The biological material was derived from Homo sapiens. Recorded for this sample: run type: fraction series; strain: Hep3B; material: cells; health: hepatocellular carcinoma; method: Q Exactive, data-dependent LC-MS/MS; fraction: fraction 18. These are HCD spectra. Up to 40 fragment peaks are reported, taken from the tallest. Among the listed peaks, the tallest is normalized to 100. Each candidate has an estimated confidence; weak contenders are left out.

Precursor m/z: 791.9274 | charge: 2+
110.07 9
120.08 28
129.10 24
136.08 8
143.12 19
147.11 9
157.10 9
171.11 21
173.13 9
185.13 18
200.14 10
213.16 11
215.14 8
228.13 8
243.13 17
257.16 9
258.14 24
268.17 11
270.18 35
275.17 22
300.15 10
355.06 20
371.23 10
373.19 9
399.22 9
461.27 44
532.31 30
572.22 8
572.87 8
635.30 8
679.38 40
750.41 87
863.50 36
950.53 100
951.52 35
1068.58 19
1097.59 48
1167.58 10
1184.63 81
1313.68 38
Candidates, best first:
  VGLESFSLAFASVQK (99%)
PTMs: none
Species: Homo sapiens
Precursor neutral mass: 1581.840 Da
Order not shown by the fragments: V1-G2, S12-V13
Interpreted peaks: y_1 (147.11) | y_2 (275.17) | y_4 (461.27) | y_5 (532.31) | y_6 (679.38) | y_7 (750.41) | y_8 (863.50) | y_9 (950.53) | y_10 (1097.59) | y_11 (1184.63) | y_12 (1313.68) | b_2 (157.10) | b_3 (270.18) | b_4 (399.22) | y_2-H2O (257.16) | y_2-NH3 (258.14) | a_2 (129.10) | a_4 (371.23) | GL-CO internal (143.12) | GL internal (171.11) | LA internal (185.13) | VQ-CO internal (200.14) | LE-CO internal (215.14) | VQ internal (228.13) | LE internal (243.13) | GLE internal (300.15) | imm F (120.08)